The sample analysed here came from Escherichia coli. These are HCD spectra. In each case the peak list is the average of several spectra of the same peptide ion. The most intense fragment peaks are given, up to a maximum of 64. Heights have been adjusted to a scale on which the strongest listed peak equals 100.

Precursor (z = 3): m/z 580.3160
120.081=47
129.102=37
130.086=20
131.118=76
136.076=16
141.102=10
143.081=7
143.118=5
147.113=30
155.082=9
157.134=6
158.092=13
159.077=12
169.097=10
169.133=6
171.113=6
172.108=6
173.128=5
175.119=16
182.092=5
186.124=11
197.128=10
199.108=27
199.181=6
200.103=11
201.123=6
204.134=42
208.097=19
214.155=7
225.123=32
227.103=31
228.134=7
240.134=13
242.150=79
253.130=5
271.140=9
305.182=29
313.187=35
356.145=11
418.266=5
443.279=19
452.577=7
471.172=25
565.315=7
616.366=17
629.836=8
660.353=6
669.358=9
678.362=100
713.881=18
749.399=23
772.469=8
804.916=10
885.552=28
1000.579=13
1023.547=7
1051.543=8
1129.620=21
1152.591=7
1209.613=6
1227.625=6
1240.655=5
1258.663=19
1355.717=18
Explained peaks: 129.10 (y1-H2O), 130.09 (y1-NH3), 141.10 (int. AP-CO), 143.08 (int. AA), 147.11 (y1), 159.08 (int. TG), 169.10 (int. AP), 171.11 (int. PT-CO), 172.11 (int. QA-CO), 186.12 (y2-H2O), 199.11 (int. PT), 200.10 (int. QA), 201.12 (y4-NH3++), 204.13 (y2), 214.16 (a2), 225.12 (b2-NH3), 227.10 (int. PE), 240.13 (int. AAP), 242.15 (b2), 271.14 (int. QAA), 305.18 (y3), 313.19 (b3), 356.15 (int. PEE), 418.27 (y4), 443.28 (y8++), 471.17 (int. PEED), 565.32 (y10++), 616.37 (y6), 629.84 (y11++), 669.36 (y12-H2O++), 678.36 (y12++), 713.88 (y13++), 749.40 (y14++), 772.47 (y7), 804.92 (y15-NH3++), 885.55 (y8), 1000.58 (y9), 1129.62 (y10), 1240.66 (y11-H2O), 1258.66 (y11), 1355.72 (y12)
Best candidate: LQAAPEEDLRPTLTGK
Confidence in the match: 0.99
Competing matches: none
Molecular formula: C75H127N21O26; Bond coverage: 13 of 15; Protein match: Shikimate kinase 2 (aroL, P0A6E1); Taxon: Escherichia coli